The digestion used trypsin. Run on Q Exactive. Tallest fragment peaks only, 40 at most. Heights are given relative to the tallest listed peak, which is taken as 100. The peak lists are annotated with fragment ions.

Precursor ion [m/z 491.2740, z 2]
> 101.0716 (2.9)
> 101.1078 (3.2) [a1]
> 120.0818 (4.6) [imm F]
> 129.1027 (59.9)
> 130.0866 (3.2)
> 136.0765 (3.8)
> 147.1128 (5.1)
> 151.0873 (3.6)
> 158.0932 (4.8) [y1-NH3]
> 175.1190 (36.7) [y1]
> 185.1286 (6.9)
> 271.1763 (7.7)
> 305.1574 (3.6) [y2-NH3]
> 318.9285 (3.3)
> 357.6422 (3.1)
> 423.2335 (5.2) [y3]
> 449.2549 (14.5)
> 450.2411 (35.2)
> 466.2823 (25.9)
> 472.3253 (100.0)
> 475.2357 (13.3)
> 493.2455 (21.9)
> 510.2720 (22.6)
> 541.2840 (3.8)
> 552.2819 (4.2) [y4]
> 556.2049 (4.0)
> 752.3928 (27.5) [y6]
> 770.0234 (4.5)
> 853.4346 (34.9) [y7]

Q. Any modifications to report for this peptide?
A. No, none.

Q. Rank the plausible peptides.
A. KTTVETFR, high, 99%

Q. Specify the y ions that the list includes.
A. y1, y3, y4, y6 and y7.

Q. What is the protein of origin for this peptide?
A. Outer membrane lipoprotein carrier protein LolA (FUT82_16230, A0AAE6IW51, Treponema phagedenis), residues 161 to 168 (other genes whose proteins hold it: 1).

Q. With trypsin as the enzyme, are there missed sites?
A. After K1; 1 in total.